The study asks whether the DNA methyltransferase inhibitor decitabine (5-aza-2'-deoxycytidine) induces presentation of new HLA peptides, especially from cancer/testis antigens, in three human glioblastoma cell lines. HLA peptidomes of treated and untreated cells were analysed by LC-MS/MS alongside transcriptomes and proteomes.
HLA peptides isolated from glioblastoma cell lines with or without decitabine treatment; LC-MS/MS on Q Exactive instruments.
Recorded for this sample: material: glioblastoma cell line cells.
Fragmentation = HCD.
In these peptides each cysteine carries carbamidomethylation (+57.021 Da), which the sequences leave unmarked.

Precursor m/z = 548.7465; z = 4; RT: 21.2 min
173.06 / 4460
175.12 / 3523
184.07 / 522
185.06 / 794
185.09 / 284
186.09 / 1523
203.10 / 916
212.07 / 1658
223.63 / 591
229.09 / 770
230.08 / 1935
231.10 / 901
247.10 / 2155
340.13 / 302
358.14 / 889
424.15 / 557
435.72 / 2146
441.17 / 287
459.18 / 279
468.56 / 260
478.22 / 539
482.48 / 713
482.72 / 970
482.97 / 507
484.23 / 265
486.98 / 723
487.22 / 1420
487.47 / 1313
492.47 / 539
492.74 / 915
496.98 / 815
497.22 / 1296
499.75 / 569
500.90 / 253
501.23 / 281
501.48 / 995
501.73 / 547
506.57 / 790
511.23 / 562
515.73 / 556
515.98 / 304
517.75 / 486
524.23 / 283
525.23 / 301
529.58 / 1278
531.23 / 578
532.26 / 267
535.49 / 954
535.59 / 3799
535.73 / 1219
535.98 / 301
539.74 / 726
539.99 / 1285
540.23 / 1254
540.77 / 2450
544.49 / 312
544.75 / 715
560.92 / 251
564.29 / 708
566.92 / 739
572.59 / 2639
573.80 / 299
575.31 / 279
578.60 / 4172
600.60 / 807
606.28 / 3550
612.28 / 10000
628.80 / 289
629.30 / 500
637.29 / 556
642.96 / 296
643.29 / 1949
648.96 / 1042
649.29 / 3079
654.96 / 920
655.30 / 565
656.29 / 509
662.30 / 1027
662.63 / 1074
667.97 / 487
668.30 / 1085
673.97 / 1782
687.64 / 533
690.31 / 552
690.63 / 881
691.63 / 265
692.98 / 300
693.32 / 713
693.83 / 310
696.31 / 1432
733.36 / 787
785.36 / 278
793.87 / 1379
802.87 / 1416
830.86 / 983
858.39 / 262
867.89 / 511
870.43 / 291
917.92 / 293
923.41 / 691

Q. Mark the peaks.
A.
| m/z | ion |
|---|---|
| 175.12 | y1 +R |
| 223.63 | y3++ +RD |
| 506.57 | y12+++ |
| 802.87 | y13++ +S |
| 535.59 | y13+++ |
| 578.60 | y14+++ +E |
| 917.92 | y15++ +T |
| 612.28 | y15+++ |
| 673.97 | y17+++ +GQ |
| 692.98 | y18+++ +G |
| 173.06 | b2 +DG |
| 230.08 | b3 +G |
| 358.14 | b4 +Q |
| 459.18 | b5 +T |
| 564.29 | y9-H2O++ |
| 628.80 | y10-H2O++ |
| 629.30 | y10-NH3++ |
| 793.87 | y13-H2O++ |
| 858.39 | y14-H2O++ |
| 212.07 | b3-H2O |
| 340.13 | b4-H2O |
| 441.17 | b5-H2O |
| 544.49 | parent-NH3++++ |
| 544.75 | parent-NH3++++ M+1 |
| 693.32 | y18+++ M+1 |

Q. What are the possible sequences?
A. DGGQTESNEEGKENRDRDR
Reliability: secure, 99%

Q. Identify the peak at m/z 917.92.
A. You are looking at y15++ at m/z 917.92, which corresponds to the last 15 residues (TESNEEGKENRDRDR), charge 2+.

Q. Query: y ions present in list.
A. y1, y3, y12, y13, y14, y15, y17 and y18.